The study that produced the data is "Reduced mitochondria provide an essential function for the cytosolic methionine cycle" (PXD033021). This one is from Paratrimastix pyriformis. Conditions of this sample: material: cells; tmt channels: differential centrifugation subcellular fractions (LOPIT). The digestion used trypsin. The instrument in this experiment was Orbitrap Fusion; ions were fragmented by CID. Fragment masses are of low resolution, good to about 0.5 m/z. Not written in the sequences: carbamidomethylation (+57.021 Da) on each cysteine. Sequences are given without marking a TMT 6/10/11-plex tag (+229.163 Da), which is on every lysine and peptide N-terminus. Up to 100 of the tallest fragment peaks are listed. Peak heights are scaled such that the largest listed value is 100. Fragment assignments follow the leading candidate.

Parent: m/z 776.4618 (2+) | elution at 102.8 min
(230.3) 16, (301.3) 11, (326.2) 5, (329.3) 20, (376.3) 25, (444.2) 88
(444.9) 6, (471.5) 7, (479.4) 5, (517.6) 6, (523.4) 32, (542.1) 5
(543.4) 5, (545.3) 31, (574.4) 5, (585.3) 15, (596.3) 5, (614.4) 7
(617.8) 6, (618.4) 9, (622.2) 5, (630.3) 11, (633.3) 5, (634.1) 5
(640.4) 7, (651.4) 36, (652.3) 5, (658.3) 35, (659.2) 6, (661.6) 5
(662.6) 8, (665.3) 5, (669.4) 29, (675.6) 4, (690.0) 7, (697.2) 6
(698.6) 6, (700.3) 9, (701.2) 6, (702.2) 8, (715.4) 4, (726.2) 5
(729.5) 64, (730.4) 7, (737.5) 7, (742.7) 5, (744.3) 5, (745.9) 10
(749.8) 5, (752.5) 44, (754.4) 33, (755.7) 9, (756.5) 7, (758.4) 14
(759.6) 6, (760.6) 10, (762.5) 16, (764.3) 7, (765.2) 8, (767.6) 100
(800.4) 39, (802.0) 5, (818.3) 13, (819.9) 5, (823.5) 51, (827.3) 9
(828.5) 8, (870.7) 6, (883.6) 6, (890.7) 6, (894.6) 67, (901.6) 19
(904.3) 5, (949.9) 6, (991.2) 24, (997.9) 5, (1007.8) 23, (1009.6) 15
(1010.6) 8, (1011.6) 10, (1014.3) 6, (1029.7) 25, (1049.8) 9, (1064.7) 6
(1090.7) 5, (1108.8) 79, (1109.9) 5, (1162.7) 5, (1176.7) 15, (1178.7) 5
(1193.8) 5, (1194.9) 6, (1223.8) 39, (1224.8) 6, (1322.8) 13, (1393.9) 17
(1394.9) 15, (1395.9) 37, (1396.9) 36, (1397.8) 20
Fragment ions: y1 +K (376.3) | y2 +F (523.4) | y3 +Q (651.4) | y4 +T (752.5) | y5 +A (823.5) | y6 +A (894.6) | y7 +L (1007.8) | y8 +T (1108.8) | y9 +D (1223.8) | b1 +V (329.3) | b2 +D (444.2) | b3 +T (545.3) | b4 +L (658.3) | b5 +A (729.5) | b6 +A (800.4) | b7 +T (901.6) | b8 +Q (1029.7) | b9 +F (1176.7) | y8-H2O (1090.7) | b4-H2O (640.4) | b7-H2O (883.6) | b8-H2O (1011.6) | a1 (301.3) | parent-H2O^2 (767.6) | y3 iso1 (652.3) | b4 iso1 (659.2) | b5 iso1 (730.4) | y8 iso1 (1109.9) | y9 iso1 (1224.8)
Best candidate: VDTLAATQFK
Confidence in the match: 0.99
Molecular formula: C65[13C]8H120N14[15N]2O20 | Precursor mass error: +1.1 ppm | Matched intensity: 57% | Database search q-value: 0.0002 | Protein's organism: Paratrimastix pyriformis | Residues the ladder does not order: none